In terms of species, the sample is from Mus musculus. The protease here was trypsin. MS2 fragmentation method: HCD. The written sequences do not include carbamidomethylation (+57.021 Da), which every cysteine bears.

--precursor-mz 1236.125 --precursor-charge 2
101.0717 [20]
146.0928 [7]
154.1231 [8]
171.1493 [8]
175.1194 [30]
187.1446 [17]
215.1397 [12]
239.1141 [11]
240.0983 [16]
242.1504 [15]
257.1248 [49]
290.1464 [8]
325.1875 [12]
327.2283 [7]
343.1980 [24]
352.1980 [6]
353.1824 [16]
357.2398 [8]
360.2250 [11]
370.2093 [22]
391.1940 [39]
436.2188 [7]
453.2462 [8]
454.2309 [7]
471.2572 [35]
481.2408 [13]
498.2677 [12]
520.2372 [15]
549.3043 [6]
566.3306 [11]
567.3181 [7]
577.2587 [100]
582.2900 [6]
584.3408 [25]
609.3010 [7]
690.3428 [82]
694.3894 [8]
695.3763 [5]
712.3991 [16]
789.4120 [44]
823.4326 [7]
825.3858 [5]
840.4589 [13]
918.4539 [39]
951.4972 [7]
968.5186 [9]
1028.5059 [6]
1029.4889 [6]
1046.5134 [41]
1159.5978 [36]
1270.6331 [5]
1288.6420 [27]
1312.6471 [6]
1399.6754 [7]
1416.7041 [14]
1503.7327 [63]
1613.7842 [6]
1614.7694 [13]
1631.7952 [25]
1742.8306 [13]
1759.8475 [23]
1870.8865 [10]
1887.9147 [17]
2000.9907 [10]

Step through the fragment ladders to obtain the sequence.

The 2+ precursor at m/z 1236.125 corresponds to a neutral mass of 2470.235 Da.

Starting from water plus a proton (19.018), the y series reads from the C-terminus:
y1 175.1194: +156.1016 = R
y2 290.1464: +115.0270 = D
y3 391.1940: +101.0476 = T
y4 520.2372: +129.0432 = E
y5 577.2587: +57.0215 = G
y6 690.3428: +113.0841 = L/I
y7 789.4120: +99.0692 = V
y8 918.4539: +129.0419 = E
y9 1046.5134: +128.0595 = Q
y10 1159.5978: +113.0844 = L/I
y11 1288.6420: +129.0442 = E
y12 1416.7041: +128.0621 = Q
y13 1503.7327: +87.0286 = S
y14 1631.7952: +128.0625 = Q
y15 1759.8475: +128.0523 = Q
y16 1887.9147: +128.0672 = Q
y17 2000.9907: +113.0760 = L/I
How far from the last y ion to MH+? 470.25 = an unresolved gap

b series, read from the N-terminus, starting from a proton (1.007):
b2 215.1397: +214.1324 = maybe L/I + T; order not shown
b3 343.1980: +128.0583 = Q
b4 471.2572: +128.0592 = Q
b5 584.3408: +113.0836 = L/I
b6 712.3991: +128.0583 = Q
b7 840.4589: +128.0598 = Q
b8 968.5186: +128.0597 = Q
b 1312.6471: +344.1285 = an unresolved gap

Partial sequence: (214.1324 Da)QQLQQQSQELQEVLGETDR. L stands for leucine or isoleucine, which have the same mass.

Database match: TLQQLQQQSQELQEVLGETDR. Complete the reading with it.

214.1324 = TL (calculated 214.132)
Peptide mass: 2470.230 Da (calculated).

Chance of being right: 99%
Peaks accounted for: {"immonium Q": 101.07, "y1": 175.12, "a2": 187.14, "b2": 215.14, "internal LQ": 242.15, "internal QQ": 257.12, "y2": 290.15, "b3-H2O": 325.19, "b3": 343.20, "internal LQQ": 370.21, "y3": 391.19, "b4-H2O": 453.25, "b4-NH3": 454.23, "b4": 471.26, "internal QQLQ": 498.27, "y4": 520.24, "b5-H2O": 566.33, "b5-NH3": 567.32, "y5": 577.26, "b5": 584.34, "y6": 690.34, "b6-H2O": 694.39, "b6-NH3": 695.38, "b6": 712.40, "y7": 789.41, "b7-NH3": 823.43, "b7": 840.46, "y8": 918.45, "b8-NH3": 951.50, "b8": 968.52, "y9-H2O": 1028.51, "y9-NH3": 1029.49, "y9": 1046.51, "y10": 1159.60, "y11-H2O": 1270.63, "y11": 1288.64, "b11": 1312.65, "y12-NH3": 1399.68, "y12": 1416.70, "y13": 1503.73, "y14-H2O": 1613.78, "y14-NH3": 1614.77, "y14": 1631.80, "y15-NH3": 1742.83, "y15": 1759.85, "y16-NH3": 1870.89, "y16": 1887.91, "y17": 2000.99}